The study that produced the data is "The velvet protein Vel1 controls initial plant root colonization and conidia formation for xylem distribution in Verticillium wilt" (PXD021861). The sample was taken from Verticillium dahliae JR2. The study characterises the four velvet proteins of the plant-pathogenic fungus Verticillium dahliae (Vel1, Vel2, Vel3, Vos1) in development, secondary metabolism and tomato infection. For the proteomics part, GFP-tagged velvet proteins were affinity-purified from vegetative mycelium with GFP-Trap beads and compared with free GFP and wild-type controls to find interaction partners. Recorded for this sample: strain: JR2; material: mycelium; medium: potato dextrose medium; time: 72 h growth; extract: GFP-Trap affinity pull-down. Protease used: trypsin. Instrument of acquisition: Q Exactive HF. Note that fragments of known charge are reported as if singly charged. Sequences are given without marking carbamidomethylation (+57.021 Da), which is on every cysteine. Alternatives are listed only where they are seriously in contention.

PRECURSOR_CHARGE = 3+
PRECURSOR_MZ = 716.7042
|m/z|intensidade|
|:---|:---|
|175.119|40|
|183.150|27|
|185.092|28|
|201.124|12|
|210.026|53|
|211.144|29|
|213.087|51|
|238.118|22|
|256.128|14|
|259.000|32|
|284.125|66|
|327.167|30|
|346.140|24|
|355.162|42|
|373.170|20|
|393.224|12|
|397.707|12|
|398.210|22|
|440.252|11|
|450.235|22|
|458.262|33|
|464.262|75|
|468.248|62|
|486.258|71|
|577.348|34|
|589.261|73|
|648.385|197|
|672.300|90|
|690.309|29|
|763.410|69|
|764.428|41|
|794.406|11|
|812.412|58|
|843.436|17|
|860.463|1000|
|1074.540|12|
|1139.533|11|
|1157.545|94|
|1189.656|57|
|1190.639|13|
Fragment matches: y1 +R at 175.12 | y3 +AF at 393.22 | y4 +A at 464.26 | y5 +I at 577.35 | y6 +A at 648.39 | y7 +D at 763.41 | y8 +P at 860.46 | b2 +PS at 185.09 | b4 +ST at 373.17 | b5 +L at 486.26 | b9 at 812.41 | y8-NH3 at 843.44 | b4-H2O at 355.16 | b5-H2O at 468.25 | b9-H2O at 794.41 | b12-H2O at 1157.55 | a5 at 458.26 | internal-LP-CO at 183.15 | internal-LP at 211.14 | internal-PD at 213.09 | internal-PAS-H2O at 238.12 | internal-PAS at 256.13 | internal-PDA at 284.13 | internal-PASA at 327.17 | internal-PASAFD at 589.26
Best hit: PSSTLPASAFDTIPDAIAAFR
Confidence: secure, 99%
Could also be: nothing close
Mods: none
Theoretical neutral mass: 2147.0899 Da
Share of listed intensity explained: 83%
Backbone bonds with an ion: 11 of 20
Observed mass: 2147.091 Da
Order not fixed by the main ion series: P1-S2, S3-T4, P6-A9, F10-I13, A19-F20